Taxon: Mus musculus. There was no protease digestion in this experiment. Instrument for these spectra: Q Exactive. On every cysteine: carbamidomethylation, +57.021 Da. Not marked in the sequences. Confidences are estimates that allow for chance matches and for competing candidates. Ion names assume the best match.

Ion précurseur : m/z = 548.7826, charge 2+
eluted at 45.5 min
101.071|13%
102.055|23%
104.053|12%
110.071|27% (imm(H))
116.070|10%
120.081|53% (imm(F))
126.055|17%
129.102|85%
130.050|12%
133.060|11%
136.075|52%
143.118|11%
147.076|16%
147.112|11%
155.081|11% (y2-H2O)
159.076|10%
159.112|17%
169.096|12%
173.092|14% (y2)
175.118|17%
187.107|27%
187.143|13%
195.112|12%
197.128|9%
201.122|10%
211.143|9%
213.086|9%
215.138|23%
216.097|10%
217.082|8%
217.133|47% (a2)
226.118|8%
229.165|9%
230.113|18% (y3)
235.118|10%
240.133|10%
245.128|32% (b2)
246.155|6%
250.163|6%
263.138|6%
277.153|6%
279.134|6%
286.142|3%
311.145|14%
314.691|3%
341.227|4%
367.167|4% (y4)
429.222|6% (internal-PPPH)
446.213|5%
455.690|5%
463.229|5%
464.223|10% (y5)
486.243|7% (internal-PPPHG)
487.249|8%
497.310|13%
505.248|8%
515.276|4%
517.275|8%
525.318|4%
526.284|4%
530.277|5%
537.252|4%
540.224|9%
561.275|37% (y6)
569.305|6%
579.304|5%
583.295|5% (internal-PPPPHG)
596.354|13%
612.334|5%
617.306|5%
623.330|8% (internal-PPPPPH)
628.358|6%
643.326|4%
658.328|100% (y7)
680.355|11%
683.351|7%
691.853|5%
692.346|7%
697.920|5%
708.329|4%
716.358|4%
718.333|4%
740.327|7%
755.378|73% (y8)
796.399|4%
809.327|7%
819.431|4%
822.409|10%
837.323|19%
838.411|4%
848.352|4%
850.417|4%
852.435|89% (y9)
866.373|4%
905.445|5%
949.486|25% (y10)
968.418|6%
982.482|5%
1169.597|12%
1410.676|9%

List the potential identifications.
1. FPPPPPPHGPG [high]

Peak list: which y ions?
y2, y3, y4, y5, y6, y7, y8, y9 and y10.

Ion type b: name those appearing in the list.
b2.